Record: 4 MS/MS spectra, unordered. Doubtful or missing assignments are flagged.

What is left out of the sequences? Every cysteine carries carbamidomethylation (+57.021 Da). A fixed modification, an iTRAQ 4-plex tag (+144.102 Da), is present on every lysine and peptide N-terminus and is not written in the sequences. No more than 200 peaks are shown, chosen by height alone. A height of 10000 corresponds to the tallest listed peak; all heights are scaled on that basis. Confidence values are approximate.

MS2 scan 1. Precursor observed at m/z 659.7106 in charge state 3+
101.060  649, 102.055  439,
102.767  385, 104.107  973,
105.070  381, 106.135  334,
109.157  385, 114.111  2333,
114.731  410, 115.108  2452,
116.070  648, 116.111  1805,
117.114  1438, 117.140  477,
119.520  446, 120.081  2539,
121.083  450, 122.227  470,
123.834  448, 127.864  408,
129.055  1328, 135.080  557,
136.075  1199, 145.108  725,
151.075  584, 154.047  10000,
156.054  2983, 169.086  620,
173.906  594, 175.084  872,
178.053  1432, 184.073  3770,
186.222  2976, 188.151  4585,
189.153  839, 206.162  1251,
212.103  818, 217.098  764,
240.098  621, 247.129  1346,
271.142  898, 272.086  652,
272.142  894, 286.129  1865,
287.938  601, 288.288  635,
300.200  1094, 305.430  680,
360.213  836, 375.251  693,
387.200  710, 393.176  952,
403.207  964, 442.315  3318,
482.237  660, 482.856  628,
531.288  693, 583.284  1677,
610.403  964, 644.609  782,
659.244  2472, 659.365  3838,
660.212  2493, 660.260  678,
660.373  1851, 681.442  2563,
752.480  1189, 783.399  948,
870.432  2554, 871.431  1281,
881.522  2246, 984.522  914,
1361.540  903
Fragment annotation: immonium E (102.055), reporter (114.111), reporter (115.108), reporter (116.111), reporter (117.114), immonium Y (136.075), whole tag (145.108), b3 (442.315), y4 (482.237), y5 (583.284), b5 (610.403), b6 (681.442), b7 (752.480), y7 (783.399), y8 (870.432), y8 isotope (871.431), b8 (881.522)
Assignment: LALPAAAELLSTVTGYSR
Confidence in the match: 99%

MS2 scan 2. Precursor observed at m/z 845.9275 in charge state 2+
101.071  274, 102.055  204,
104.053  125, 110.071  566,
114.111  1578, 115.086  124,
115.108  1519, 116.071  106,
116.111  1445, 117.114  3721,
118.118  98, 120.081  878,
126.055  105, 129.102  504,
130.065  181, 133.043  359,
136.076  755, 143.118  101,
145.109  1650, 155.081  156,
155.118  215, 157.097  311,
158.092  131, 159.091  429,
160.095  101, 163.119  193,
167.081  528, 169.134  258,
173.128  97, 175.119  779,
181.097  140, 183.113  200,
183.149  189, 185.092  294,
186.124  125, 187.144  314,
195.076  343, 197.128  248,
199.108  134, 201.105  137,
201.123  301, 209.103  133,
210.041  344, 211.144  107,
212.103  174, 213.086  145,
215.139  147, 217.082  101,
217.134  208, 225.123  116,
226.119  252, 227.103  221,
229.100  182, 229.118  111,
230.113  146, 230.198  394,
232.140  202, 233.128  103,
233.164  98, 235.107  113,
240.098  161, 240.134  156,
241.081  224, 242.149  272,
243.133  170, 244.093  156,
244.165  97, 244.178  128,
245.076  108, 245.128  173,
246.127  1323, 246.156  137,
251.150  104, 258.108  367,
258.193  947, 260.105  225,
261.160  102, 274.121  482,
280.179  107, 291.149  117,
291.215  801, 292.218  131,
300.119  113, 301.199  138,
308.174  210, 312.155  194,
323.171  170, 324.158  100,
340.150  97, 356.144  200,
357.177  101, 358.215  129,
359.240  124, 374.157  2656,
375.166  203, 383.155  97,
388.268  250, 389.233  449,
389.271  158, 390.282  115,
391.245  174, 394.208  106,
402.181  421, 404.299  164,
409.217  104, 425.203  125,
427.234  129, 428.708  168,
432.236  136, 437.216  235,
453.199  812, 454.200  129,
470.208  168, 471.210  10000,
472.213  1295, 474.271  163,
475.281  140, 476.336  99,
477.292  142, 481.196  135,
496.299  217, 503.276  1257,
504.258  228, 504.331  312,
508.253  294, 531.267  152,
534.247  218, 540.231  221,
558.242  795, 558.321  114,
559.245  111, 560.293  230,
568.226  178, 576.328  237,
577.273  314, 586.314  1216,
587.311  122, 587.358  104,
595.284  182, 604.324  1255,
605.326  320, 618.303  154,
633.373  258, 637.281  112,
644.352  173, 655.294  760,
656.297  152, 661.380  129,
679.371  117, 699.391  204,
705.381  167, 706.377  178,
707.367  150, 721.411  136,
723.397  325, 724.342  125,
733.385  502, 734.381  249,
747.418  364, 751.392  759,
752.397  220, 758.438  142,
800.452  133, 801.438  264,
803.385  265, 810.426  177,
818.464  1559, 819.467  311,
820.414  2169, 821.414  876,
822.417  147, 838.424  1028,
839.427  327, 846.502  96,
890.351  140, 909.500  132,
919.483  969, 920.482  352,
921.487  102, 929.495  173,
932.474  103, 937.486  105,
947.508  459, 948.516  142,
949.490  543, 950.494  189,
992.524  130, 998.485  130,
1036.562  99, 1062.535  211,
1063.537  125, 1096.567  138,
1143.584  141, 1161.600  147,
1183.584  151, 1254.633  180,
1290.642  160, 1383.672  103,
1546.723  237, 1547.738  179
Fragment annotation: immonium E (102.055), reporter (114.111), reporter (115.108), reporter (116.111), reporter (117.114), reporter isotope (118.118), immonium F (120.081), immonium C(cam) (133.043), immonium Y (136.076), whole tag (145.109), y1-NH3 (158.092), y1 (175.119), y2 (232.140), a1 (280.179), b1 (308.174), a2 (409.217), b2 (437.216), b3 (508.253), b4-H2O (577.273), b4 (595.284), y6 (705.381), b5-H2O (724.342), y8-NH3 (932.474), y8 (949.490), y8 isotope (950.494), y9 (1096.567), y10 (1183.584), y11 (1254.633), y12 (1383.672)
Assignment: YEASFPFLSLCGR
Confidence in the match: 90%

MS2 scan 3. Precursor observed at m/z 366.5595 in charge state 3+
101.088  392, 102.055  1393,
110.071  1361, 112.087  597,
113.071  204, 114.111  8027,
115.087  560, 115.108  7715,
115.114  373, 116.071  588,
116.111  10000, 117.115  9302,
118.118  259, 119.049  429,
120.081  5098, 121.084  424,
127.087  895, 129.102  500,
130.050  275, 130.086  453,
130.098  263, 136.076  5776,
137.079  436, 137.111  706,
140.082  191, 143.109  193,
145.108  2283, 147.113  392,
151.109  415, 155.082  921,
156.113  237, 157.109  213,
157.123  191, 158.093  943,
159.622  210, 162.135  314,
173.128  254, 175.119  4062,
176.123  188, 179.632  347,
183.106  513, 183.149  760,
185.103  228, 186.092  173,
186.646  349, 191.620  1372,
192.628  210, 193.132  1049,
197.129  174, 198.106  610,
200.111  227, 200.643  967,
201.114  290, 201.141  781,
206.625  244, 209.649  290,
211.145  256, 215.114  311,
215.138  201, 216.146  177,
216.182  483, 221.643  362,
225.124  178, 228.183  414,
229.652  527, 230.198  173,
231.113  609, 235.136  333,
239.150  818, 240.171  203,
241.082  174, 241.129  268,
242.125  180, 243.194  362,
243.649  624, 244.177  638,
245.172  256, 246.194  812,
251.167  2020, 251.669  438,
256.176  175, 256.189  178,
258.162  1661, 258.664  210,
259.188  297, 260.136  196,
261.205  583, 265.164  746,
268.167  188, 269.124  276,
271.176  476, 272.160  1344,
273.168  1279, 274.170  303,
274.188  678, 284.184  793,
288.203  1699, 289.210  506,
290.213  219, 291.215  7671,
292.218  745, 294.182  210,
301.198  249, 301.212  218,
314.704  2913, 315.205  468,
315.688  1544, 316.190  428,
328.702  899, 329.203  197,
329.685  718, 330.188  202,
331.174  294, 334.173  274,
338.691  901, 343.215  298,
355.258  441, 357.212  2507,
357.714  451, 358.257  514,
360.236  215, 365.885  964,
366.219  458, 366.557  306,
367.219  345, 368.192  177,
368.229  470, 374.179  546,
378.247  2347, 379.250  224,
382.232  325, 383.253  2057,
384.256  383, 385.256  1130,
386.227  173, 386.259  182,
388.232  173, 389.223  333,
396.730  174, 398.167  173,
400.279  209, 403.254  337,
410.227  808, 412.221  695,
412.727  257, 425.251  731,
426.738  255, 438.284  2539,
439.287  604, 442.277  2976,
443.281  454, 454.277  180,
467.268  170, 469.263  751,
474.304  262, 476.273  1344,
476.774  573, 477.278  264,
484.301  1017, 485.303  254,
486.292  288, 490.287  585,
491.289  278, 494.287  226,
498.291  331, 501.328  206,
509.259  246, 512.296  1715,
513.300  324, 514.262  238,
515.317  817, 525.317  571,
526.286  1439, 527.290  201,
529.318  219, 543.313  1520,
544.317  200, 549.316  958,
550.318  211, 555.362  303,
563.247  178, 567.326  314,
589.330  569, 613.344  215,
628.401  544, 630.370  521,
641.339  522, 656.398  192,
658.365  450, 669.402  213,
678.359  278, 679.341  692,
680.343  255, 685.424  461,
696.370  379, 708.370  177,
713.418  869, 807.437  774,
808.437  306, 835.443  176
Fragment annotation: immonium R-NH3 (112.087), reporter (114.111), reporter (115.108), reporter (115.114), reporter (116.111), reporter (117.115), reporter isotope (118.118), whole tag (145.108), b1^2 (151.109), y1-H2O (157.109), y1-NH3 (158.093), y1 (175.119), y1 isotope (176.123), y3^2 (193.132), b2-NH3^2 (206.625), b2^2 (215.138), y4^2 (221.643), b3-NH3^2 (235.136), b3^2 (243.649), internal LGP (268.167), y2-NH3 (271.176), b4^2 (272.160), y2 (288.203), b1 (301.212), b5^2 (328.702), b5^2 isotope (329.203), b6^2 (357.212), b6^2 isotope (357.714), y3-NH3 (368.229), y3 (385.256), y3 isotope (386.259), b7-H2O^2 (396.730), y4-NH3 (425.251), y4 (442.277), y4 isotope (443.281), b3-NH3 (469.263), b3 (486.292), a4 (515.317), b4-NH3 (526.286), b4-NH3 isotope (527.290), b4 (543.313), b4 isotope (544.317), y5 (555.362), a5 (628.401), b5 (656.398), y7 (669.402), a6 (685.424), b6 (713.418)
Assignment: RQGGLGPIR
Confidence in the match: 99%

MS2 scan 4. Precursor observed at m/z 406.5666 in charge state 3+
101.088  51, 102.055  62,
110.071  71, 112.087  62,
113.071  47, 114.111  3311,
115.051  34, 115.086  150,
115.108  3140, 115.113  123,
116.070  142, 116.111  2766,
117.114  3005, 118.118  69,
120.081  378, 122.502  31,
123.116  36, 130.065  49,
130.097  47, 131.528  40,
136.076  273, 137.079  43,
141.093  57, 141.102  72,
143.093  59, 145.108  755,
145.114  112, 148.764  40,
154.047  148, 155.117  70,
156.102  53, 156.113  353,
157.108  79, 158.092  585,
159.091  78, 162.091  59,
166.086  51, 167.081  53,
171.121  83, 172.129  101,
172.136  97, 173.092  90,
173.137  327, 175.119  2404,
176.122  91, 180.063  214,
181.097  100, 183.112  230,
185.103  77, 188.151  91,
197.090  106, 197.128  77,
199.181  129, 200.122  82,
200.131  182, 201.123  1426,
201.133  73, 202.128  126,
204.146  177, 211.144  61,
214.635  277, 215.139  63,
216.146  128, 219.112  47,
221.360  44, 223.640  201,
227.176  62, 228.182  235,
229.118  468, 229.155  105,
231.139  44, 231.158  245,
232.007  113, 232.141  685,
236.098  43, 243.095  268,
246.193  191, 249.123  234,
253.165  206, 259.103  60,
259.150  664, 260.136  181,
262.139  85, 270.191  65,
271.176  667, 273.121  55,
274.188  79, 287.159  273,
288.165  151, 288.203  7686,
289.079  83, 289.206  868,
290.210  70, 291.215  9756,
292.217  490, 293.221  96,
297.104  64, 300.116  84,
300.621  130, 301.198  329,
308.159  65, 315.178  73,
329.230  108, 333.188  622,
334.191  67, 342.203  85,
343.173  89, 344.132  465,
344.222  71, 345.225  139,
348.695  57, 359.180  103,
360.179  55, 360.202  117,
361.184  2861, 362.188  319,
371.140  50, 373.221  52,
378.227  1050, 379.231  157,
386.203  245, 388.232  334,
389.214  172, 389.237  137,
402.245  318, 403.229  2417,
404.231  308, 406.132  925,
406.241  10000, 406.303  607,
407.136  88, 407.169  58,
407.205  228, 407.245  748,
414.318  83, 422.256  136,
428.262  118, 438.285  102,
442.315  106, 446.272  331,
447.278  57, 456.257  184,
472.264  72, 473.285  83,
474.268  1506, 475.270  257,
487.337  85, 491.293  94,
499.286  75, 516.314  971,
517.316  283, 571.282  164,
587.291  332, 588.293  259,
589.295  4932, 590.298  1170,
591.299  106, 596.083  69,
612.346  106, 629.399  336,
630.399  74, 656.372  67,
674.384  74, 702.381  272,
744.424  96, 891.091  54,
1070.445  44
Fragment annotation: immonium E (102.055), immonium R-NH3 (112.087), reporter (114.111), reporter (115.108), reporter (115.113), reporter (116.111), reporter (117.114), reporter isotope (118.118), whole tag (145.108), y1-H2O (157.108), y1-NH3 (158.092), y1 (175.119), y1 isotope (176.122), internal LL-CO (199.181), internal LD-CO (201.123), internal LD-CO isotope (202.128), a1 (204.146), internal LL (227.176), internal LD (229.118), b1 (232.141), y2-H2O (270.191), y2-NH3 (271.176), y2 (288.203), y2 isotope (289.206), y2 2nd isotope (290.210), a2 (333.188), a2 isotope (334.191), internal LDL (342.203), b2-H2O (343.173), b2 (361.184), b2 isotope (362.188), y3-NH3 (386.203), y3 (403.229), y3 isotope (404.231), a3 (446.272), a3 isotope (447.278), b3-H2O (456.257), b3 (474.268), b3 isotope (475.270), y4-NH3 (499.286), y4 (516.314), y4 isotope (517.316), b4-H2O (571.282), b4 (589.295), b4 isotope (590.298), b4 2nd isotope (591.299), y5 (629.399), y5 isotope (630.399), a5 (674.384), b5 (702.381), y6 (744.424)
Assignment: SELDLLDIR
Confidence in the match: 50%
Alternatives: SEIDLLDIR - 50%
Mass alone cannot separate the I and L versions.

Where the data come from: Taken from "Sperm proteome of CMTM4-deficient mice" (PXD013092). The sample derives from Mus musculus. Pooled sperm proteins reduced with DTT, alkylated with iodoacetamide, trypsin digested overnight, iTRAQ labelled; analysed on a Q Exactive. Sample conditions: material: sperm; itraq mix: Cmtm4 knockout and wild type. The peptides come from proteins digested with trypsin. Data acquired on Q Exactive.